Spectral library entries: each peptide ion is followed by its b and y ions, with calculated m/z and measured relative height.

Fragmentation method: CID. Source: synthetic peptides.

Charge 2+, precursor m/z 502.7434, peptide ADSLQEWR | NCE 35
175.119;16 = y1
187.071;13 = b2
274.103;12 = b3
309.653;2 = y4^2+
361.198;38 = y2
366.195;5 = y5^2+
387.187;16 = b4
409.711;32 = y6^2+
467.225;10 = y7^2+
490.241;61 = y3
515.246;10 = b5
618.299;100 = y4
644.289;20 = b6
731.383;15 = y5
818.416;41 = y6
830.368;13 = b7
933.442;1 = y7

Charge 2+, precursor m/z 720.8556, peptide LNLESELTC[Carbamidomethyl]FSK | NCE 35
228.134;15 = b2
234.145;4 = y2
341.218;11 = b3
378.191;1 = y6^2+
381.213;10 = y3
470.261;17 = b4
486.229;1 = y8^2+
541.244;40 = y4
550.750;1 = y9^2+
557.293;4 = b5
607.292;17 = y10^2+
642.292;61 = y5
664.314;6 = y11^2+
686.336;11 = b6
755.376;36 = y6
799.420;13 = b7
884.418;31 = y7
900.467;11 = b8
971.450;100 = y8
1060.498;5 = b9
1100.493;54 = y9
1207.566;6 = b10
1213.577;49 = y10
1294.598;6 = b11
1327.620;2 = y11

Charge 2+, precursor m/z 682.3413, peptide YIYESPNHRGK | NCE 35
204.134;2 = y2
277.155;21 = b2
354.699;2 = y6^2+
360.235;8 = y3
398.215;17 = y7^2+
440.218;13 = b3
462.736;4 = y8^2+
497.294;8 = y4
502.727;1 = b8^2+
544.268;100 = y9^2+
569.261;12 = b4
580.778;13 = b9^2+
600.810;13 = y10^2+
609.289;10 = b10^2+
611.337;8 = y5
656.293;8 = b5
708.390;60 = y6
753.345;1 = b6
795.422;81 = y7
867.388;1 = b7
924.465;26 = y8
1004.447;5 = b8
1087.528;36 = y9
1160.548;6 = b9
1200.612;1 = y10
1217.570;1 = b10

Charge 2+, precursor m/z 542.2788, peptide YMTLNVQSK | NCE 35
231.140;1 = y4^2+
234.145;4 = y2
288.161;1 = y5^2+
295.111;20 = b2
362.203;5 = y3
395.227;3 = y7^2+
396.159;9 = b3
460.747;7 = y8^2+
461.272;7 = y4
509.243;3 = b4
575.315;16 = y5
623.286;2 = b5
688.399;14 = y6
722.354;3 = b6
789.446;100 = y7
850.413;3 = b7
920.487;4 = y8
937.445;2 = b8

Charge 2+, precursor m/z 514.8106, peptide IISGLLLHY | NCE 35
182.081;2 = y1
227.175;24 = b2
273.158;1 = y4^2+
314.207;3 = b3
319.140;4 = y2
329.700;1 = y5^2+
358.211;1 = y6^2+
371.229;2 = b4
401.727;1 = y7^2+
424.274;7 = b8^2+
432.224;6 = y3
458.269;1 = y8^2+
484.313;6 = b5
545.308;9 = y4
597.397;4 = b6
658.392;2 = y5
710.481;3 = b7
715.414;6 = y6
802.446;100 = y7
847.540;6 = b8
915.530;2 = y8

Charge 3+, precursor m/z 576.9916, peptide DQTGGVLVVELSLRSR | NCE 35
175.119;1 = y1
244.093;10 = b2
262.151;1 = y2
266.172;2 = y4^2+
345.140;2 = b3
366.230;1 = y6^2+
402.162;1 = b4
418.252;1 = y3
430.751;1 = y7^2+
459.183;1 = b5
480.285;3 = y8^2+
529.819;3 = y9^2+
558.252;11 = b6
586.362;6 = y10^2+
618.368;1 = y5
635.896;2 = y11^2+
664.406;5 = y12^2+
671.336;1 = b7
692.917;49 = y13^2+
731.452;1 = y6
734.412;18 = b14^2+
743.441;100 = y14^2+
770.404;1 = b8
807.470;2 = y15^2+
860.495;1 = y7
869.473;1 = b9
959.563;1 = y8
998.515;1 = b10
1111.599;1 = b11
1485.875;1 = y14

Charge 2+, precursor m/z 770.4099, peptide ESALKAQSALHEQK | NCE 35
275.171;8 = y2
288.119;9 = b3
401.203;7 = b4
404.214;7 = y3
406.717;1 = y7^2+
408.217;1 = b8^2+
443.735;1 = b9^2+
500.277;1 = b10^2+
506.265;3 = y9^2+
529.298;4 = b5
541.273;28 = y4
568.807;4 = b11^2+
570.312;20 = y10^2+
600.335;14 = b6
626.854;17 = y11^2+
633.328;11 = b12^2+
654.357;16 = y5
662.373;16 = y12^2+
697.357;31 = b13^2+
705.889;37 = y13^2+
725.394;24 = y6
728.394;11 = b7
812.426;36 = y7
815.426;4 = b8
886.463;6 = b9
940.485;22 = y8
999.547;17 = b10
1011.522;100 = y9
1136.606;19 = b11
1139.617;26 = y10
1252.701;3 = y11
1265.648;23 = b12
1323.738;1 = y12
1393.707;2 = b13

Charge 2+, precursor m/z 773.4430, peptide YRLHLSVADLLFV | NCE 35
265.155;3 = y2
320.172;1 = b2
378.239;1 = y3
433.256;1 = b3
491.323;1 = y4
528.285;11 = b9^2+
557.319;2 = y10^2+
570.315;4 = b4
584.827;34 = b10^2+
606.350;1 = y5
641.369;58 = b11^2+
677.387;3 = y6
683.399;6 = b5
691.911;2 = y12^2+
714.904;100 = b12^2+
863.487;1 = y8
869.499;5 = b7
940.536;2 = b8
976.571;2 = y9
1055.563;6 = b9
1113.630;1 = y10
1168.647;7 = b10
1226.714;1 = y11
1281.731;9 = b11
1428.800;1 = b12

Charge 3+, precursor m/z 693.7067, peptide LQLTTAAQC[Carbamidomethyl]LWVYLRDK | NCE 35
242.150;9 = b2
262.140;1 = y2
266.166;1 = y4^2+
355.234;3 = b3
397.232;1 = y6^2+
418.241;1 = y3
456.282;1 = b4
531.325;1 = y4
546.814;1 = y8^2+
557.329;1 = b5
626.829;1 = y9^2+
628.366;1 = b6
699.404;1 = b7
726.377;3 = y11^2+
761.895;7 = y12^2+
793.457;1 = y6
812.419;9 = y13^2+
827.462;1 = b8
862.943;35 = y14^2+
909.490;1 = b15^2+
919.485;100 = y15^2+
967.004;1 = b16^2+
979.536;1 = y7
983.514;1 = y16^2+
1092.620;1 = y8
1100.577;1 = b10
1385.725;1 = b12

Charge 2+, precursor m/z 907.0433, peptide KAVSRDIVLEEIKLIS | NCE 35
299.208;1 = b3
332.218;1 = y3
386.240;1 = b4
435.264;1 = b8^2+
460.313;2 = y4
472.787;1 = y8^2+
491.806;1 = b9^2+
522.321;1 = y9^2+
542.341;1 = b5
556.327;1 = b10^2+
573.397;2 = y5
620.848;9 = b11^2+
636.376;1 = y11^2+
657.368;3 = b6
677.390;12 = b12^2+
702.440;2 = y6
714.427;1 = y12^2+
741.438;20 = b13^2+
757.943;1 = y13^2+
770.452;4 = b7
797.980;77 = b14^2+
807.477;1 = y14^2+
831.482;4 = y7
842.996;2 = y15^2+
854.522;100 = b15^2+
869.520;7 = b8
944.566;1 = y8
982.604;7 = b9
1043.635;1 = y9
1111.647;8 = b10
1156.719;1 = y10
1240.690;7 = b11
1271.746;1 = y11
1353.774;8 = b12
1427.847;1 = y12
1481.869;1 = b13
1514.879;1 = y13
1594.953;1 = b14
1613.947;1 = y14

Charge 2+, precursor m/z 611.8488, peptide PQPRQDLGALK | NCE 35
226.119;14 = b2
251.173;1 = y5^2+
260.197;8 = y2
304.169;1 = b5^2+
323.171;1 = b3
331.234;4 = y3
361.683;3 = b6^2+
388.255;8 = y4
418.225;2 = b7^2+
446.735;4 = b8^2+
450.767;1 = y8^2+
479.272;4 = b4
482.254;31 = b9^2+
499.293;27 = y9^2+
501.340;83 = y5
538.796;15 = b10^2+
563.322;8 = y10^2+
607.331;1 = b5
616.366;1 = y6
722.358;100 = b6
744.425;3 = y7
835.442;10 = b7
892.464;7 = b8
900.526;1 = y8
963.501;34 = b9
997.579;48 = y9
1076.585;37 = b10
1125.637;1 = y10

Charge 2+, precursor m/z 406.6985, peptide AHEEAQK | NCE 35
147.113;15 = y1
209.103;69 = b2
234.098;1 = b4^2+
238.129;6 = y4^2+
275.171;3 = y2
338.146;12 = b3
346.208;23 = y3
371.180;75 = y6^2+
467.188;9 = b4
475.251;10 = y4
538.226;16 = b5
604.294;100 = y5
666.284;25 = b6
741.353;1 = y6

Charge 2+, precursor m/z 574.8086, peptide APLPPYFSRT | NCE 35
169.097;1 = b2
276.167;1 = y2
282.181;4 = b3
337.169;1 = y5^2+
363.199;1 = y3
379.234;1 = b4
385.695;3 = y6^2+
434.222;100 = y7^2+
476.287;1 = b5
490.764;9 = y8^2+
510.267;2 = y4
515.279;2 = b9^2+
539.290;2 = y9^2+
639.350;1 = b6
673.330;1 = y5
770.383;13 = y6
786.419;1 = b7
867.436;33 = y7
873.451;1 = b8
980.520;5 = y8
1029.552;1 = b9
1077.573;1 = y9

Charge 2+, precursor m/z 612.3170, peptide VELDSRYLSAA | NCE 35
229.118;32 = b2
248.124;24 = y3
342.202;8 = b3
350.685;1 = b6^2+
361.208;5 = y4
384.206;1 = y7^2+
432.217;2 = b7^2+
441.719;1 = y8^2+
457.229;11 = b4
488.759;11 = b8^2+
498.261;21 = y9^2+
524.271;10 = y5
532.275;22 = b9^2+
544.261;1 = b5
562.783;4 = y10^2+
567.793;82 = b10^2+
680.373;6 = y6
700.362;16 = b6
767.405;21 = y7
863.426;17 = b7
882.432;31 = y8
976.510;100 = b8
995.516;65 = y9
1063.542;37 = b9
1124.558;2 = y10
1134.579;1 = b10